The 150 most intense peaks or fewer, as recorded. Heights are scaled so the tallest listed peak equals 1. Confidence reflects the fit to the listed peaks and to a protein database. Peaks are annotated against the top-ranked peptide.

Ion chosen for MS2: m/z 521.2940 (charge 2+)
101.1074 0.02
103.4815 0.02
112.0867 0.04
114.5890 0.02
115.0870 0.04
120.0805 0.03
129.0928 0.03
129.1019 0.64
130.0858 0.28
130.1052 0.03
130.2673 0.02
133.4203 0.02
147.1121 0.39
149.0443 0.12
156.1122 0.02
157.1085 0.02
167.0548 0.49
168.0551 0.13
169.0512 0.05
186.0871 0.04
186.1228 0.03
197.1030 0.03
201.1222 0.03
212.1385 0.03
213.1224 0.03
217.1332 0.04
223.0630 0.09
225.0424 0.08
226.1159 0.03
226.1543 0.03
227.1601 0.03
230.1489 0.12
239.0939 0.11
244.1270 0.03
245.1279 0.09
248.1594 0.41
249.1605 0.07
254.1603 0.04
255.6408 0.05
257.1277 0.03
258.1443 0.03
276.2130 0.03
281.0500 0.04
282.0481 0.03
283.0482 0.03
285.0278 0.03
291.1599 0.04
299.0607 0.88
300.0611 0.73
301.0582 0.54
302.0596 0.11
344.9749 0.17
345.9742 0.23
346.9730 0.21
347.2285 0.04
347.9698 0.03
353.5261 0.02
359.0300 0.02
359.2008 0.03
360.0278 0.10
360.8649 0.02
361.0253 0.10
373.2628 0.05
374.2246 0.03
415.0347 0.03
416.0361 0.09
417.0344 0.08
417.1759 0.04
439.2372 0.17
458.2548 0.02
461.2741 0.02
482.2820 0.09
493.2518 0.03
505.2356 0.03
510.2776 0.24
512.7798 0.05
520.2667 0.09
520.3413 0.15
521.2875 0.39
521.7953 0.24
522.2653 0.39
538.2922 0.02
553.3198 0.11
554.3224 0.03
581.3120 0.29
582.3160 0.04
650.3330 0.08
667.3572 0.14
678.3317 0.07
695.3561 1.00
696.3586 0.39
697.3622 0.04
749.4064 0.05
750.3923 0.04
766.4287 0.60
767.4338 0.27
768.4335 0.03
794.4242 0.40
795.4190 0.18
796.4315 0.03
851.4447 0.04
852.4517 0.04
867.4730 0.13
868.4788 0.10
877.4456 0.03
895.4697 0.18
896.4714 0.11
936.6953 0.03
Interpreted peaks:
immonium K: 101.1074
immonium R-17: 112.0867
y1-18: 129.1019
y1-17: 130.0858
y1-18+i: 130.1052
y1: 147.1121
b2-17: 197.1030
y2-18: 230.1489
y2: 248.1594
y2+i: 249.1605
b5(2+): 255.6408
y5-17(2+): 258.1443
b6(2+): 291.1599
y3: 347.2285
b4: 439.2372
y4: 461.2741
a5: 482.2820
b5-17: 493.2518
b5: 510.2776
prec-17(2+): 512.7798
prec(2+): 521.2875
a6: 553.3198
a6+i: 554.3224
b6: 581.3120
b6+i: 582.3160
a7: 667.3572
b7-17: 678.3317
b7: 695.3561
b7+i: 696.3586
b7+2i: 697.3622
a8: 766.4287
a8+i: 767.4338
a8+2i: 768.4335
b8: 794.4242
y9-18: 867.4730
y9-18+i: 868.4788
b9: 895.4697
b9+i: 896.4714
Rank 1: RGPQAANVTK (99%)
Chemical formula: C43H76N16O14; Calculated mass: 1040.5727 Da; Matched intensity: 51%; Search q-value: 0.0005; Precursor neutral mass: 1040.573 Da; Specificity: one end was not made by the enzyme

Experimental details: Sample species: Bacillus subtilis subsp. subtilis str. 168. Conditions of this sample: strain: 168 trp+; material: cells (intracellular proteins); extract: Lys-C digest; method: Q Exactive, HCD. Which fragmentation method? HCD.